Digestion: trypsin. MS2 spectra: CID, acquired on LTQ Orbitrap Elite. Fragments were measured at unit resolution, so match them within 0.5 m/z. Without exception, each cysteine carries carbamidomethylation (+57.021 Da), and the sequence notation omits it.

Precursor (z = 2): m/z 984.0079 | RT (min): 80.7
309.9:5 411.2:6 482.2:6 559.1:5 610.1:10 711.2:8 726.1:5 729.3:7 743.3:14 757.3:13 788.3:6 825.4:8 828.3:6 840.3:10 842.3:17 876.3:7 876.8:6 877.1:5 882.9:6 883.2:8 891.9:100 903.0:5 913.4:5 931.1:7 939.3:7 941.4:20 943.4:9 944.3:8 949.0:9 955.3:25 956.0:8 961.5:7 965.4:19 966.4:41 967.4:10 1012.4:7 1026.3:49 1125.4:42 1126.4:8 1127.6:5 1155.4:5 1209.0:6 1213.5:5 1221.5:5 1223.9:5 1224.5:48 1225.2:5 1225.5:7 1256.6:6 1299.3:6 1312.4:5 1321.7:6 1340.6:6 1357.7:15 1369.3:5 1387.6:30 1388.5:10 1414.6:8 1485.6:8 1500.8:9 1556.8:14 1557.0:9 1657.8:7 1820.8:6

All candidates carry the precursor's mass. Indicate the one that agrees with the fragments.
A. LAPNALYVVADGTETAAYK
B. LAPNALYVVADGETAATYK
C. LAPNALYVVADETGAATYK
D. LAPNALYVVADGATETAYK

C
b and y ions with a match: 17 for A, 21 for B, 25 for C and 18 for D.

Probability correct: 99%
Marked peaks: 411.2 -> y3+; 482.2 -> y4+; 610.1 -> y6+; 711.2 -> y7+; 840.3 -> y8+; 955.3 -> y9+; 1026.3 -> y10+; 1125.4 -> y11+; 1224.5 -> y12+; 1387.6 -> y13+; 1500.8 -> y14+; 891.9 -> y17++; 743.3 -> b7+; 842.3 -> b8+; 941.4 -> b9+; 1012.4 -> b10+; 1256.6 -> b12+; 1357.7 -> b13+; 1414.6 -> b14+; 1485.6 -> b15+; 1556.8 -> b16+; 1657.8 -> b17+; 1820.8 -> b18+; 882.9 -> y17-H2O++; 825.4 -> b8-NH3+; 1340.6 -> b13-NH3+; 913.4 -> a9+; 1126.4 -> y11+ 13C; 1388.5 -> y13+ 13C